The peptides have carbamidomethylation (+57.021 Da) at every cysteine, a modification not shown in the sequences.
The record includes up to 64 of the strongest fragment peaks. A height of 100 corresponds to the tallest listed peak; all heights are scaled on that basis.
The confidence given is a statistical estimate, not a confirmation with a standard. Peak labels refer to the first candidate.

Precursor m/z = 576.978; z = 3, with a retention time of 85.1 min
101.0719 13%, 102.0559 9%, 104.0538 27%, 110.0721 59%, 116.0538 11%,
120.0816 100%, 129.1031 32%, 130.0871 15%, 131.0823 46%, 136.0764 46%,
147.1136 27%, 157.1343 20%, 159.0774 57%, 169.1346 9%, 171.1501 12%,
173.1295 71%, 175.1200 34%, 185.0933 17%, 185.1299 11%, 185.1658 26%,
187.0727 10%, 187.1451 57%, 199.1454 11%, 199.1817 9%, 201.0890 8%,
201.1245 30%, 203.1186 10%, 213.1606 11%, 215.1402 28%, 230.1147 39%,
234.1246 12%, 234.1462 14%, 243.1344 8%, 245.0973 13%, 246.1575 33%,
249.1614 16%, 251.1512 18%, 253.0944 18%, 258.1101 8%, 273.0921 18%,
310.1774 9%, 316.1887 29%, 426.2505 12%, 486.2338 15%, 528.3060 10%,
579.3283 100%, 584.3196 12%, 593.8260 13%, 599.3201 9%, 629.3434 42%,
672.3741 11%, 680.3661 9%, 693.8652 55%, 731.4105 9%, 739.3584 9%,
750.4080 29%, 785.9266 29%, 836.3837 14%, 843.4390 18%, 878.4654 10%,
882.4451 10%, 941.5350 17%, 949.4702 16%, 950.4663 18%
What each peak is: {"b2": 159.0774, "y12(2+)": 693.8652, "a2": 131.0823, "y11(2+)": 629.3434, "b3": 230.1147, "y1": 175.1200, "y2": 246.1575, "y14(2+)": 785.9266, "y13(2+)": 750.4080, "Imm-M": 104.0538, "y10(2+)": 593.8260, "y6": 672.3741, "y9(2+)": 528.3060, "Imm-E": 102.0559}
Putative peptide: SAALEAMLNRPSLEAR
Assignment confidence: 0.99
Also possible: none close
Modified residues: none; Molecular formula: C72H125N23O24S; Calculated mass: 1727.8989 Da; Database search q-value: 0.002; From protein: Acyl-coenzyme A oxidase (POX1-3, Q5AJD9); Residues: 679-694; Taxon: Candida albicans; Neutral mass: 1727.912 Da; Stretches of unproven order: S1-A2, L8-R10, P11-E14

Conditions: This one is from Candida albicans. The sample: material: isolated mitochondria; extract: FASP trypsin digest. Digested with trypsin. Spectra were recorded on LTQ Orbitrap Elite using HCD fragmentation.